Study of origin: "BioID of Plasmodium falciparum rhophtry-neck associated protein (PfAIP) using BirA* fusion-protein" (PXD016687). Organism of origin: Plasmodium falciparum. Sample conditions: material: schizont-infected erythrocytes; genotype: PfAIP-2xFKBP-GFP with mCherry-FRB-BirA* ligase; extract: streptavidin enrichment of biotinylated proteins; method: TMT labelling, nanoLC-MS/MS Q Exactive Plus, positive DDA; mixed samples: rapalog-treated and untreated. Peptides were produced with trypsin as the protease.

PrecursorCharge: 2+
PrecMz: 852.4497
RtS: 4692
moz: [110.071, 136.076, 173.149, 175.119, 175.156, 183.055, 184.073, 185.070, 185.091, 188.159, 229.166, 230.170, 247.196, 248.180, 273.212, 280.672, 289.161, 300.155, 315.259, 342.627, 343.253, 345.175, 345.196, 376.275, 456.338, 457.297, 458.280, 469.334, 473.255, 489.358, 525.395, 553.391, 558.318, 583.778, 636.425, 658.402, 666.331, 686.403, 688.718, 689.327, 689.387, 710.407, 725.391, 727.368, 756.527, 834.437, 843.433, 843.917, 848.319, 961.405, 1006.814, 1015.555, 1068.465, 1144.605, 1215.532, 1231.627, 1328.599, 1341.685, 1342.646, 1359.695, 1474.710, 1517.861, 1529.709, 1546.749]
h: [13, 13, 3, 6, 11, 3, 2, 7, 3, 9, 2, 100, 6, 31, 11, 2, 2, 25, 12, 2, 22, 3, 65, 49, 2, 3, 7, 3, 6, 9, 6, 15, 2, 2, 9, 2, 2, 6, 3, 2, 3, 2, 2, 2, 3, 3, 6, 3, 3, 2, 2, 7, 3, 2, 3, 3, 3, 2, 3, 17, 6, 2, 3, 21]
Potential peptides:
- [TMT6plex]-N[Deamidated]QSEYSEFLK[TMT6plex]: very high, 99%
Mass error: +1.7 ppm
Cleavages seen: 7 of 9
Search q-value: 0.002
Precursor neutral mass: 1702.885 Da
Residues the ladder does not order: Y5-E7
Fragment matches: 230.17 -> whole tag; 345.20 -> b1; 376.28 -> y1; 1359.70 -> y9; 136.08 -> Imm-Y; 489.36 -> y2; 636.43 -> y3; 1015.56 -> y6; 843.43 -> prec-H2O++; 473.26 -> b2; 1068.47 -> b7; 1231.63 -> y8; 1215.53 -> b8; 689.33 -> b4; 1144.61 -> y7; 1341.69 -> y9-H2O